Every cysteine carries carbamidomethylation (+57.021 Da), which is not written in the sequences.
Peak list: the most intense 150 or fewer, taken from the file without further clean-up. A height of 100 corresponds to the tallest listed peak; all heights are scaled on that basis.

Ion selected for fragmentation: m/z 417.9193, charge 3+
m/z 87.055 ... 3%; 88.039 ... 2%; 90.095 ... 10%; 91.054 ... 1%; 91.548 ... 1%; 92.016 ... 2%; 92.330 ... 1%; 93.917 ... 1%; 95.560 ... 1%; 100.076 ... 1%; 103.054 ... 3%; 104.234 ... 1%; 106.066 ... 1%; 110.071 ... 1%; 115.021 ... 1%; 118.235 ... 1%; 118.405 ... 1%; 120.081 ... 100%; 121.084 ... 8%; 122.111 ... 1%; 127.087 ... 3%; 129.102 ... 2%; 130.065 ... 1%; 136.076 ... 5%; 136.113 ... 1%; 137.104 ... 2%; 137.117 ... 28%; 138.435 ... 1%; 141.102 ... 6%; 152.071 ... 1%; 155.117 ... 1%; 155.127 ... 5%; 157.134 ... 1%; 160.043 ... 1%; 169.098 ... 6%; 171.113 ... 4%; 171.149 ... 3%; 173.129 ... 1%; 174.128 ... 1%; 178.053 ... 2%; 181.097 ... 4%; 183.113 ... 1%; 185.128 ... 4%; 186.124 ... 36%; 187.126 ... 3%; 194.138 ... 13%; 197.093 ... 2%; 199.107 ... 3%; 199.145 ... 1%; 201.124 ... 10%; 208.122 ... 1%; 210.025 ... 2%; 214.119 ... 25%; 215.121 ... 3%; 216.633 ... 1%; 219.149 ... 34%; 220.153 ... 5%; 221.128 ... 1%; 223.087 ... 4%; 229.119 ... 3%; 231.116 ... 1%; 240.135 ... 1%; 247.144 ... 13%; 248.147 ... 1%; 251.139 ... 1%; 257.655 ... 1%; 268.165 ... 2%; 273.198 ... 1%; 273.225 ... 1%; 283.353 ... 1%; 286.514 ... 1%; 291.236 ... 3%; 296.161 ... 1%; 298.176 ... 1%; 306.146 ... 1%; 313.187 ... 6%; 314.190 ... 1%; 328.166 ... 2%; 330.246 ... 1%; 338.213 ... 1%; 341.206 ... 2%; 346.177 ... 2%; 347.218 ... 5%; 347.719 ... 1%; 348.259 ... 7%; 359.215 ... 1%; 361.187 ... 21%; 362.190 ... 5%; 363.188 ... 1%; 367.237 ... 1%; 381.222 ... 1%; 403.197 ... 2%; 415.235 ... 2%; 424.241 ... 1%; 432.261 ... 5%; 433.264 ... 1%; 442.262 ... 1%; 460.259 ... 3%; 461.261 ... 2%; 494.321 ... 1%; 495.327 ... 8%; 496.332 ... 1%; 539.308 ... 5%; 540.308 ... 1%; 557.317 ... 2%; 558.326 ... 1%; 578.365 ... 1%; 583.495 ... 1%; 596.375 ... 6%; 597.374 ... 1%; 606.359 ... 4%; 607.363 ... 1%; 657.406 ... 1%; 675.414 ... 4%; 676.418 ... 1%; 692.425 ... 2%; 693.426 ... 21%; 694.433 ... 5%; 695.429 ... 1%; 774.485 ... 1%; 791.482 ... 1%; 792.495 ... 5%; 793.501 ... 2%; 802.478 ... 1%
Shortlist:
1) FVNVVPTFGK(+8)K(+8) - 0.99
Modifications: a heavy SILAC label on K10 and a heavy SILAC label on K11; Theoretical neutral mass: 1250.7358 Da; Precursor error: +0.2 ppm; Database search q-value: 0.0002; Protein: Ubiquitin-like FUBI-ribosomal protein eS30 fusion protein (FAU, P62861); Protein positions: 116-126; Protein's organism: Homo sapiens; Measured neutral mass: 1250.736 Da; Order taken from the database: F1-V2
Fragment ions:
87.055 → imm(N)
120.081 → imm(F)
121.084 → imm(F) iso1
137.117 → y1-18
155.127 → y1
171.113 → internal PT-28
171.149 → internal VV-28
181.097 → internal PT-18
186.124 → internal VN-28
187.126 → internal VN-28 iso1
194.138 → internal GK(+8)
199.107 → internal PT
199.145 → internal VV
214.119 → internal VN
215.121 → internal VN iso1
219.149 → a2
220.153 → a2 iso1
247.144 → b2
248.147 → b2 iso1
273.225 → y2-18
291.236 → y2
298.176 → internal VPT
306.146 → internal TFG
313.187 → internal VNV
314.190 → internal VNV iso1
328.166 → internal PTF-18
330.246 → y3-18
338.213 → y6-18^2
341.206 → internal FGK(+8)
346.177 → internal PTF
347.218 → y6^2
347.719 → y6^2 iso1
348.259 → y3
361.187 → b3
362.190 → b3 iso1
403.197 → internal PTFG
432.261 → a4
433.264 → a4 iso1
460.259 → b4
461.261 → b4 iso1
495.327 → y4
496.332 → y4 iso1
539.308 → internal PTFGK(+8)
540.308 → internal PTFGK(+8) iso1
578.365 → y5-18
596.375 → y5
597.374 → y5 iso1
675.414 → y6-18
676.418 → y6-18 iso1
693.426 → y6
694.433 → y6 iso1
774.485 → y7-18
792.495 → y7
793.501 → y7 iso1

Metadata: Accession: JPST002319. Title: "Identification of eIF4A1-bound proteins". The sample was sourced from Homo sapiens. Sample details: strain: HEK293; material: cells; extract: streptavidin pulldown; silac mix: light naive cells vs heavy SBP-tagged eIF4A1-expressing cells. The proteins had been digested by trypsin. Measured on Q Exactive.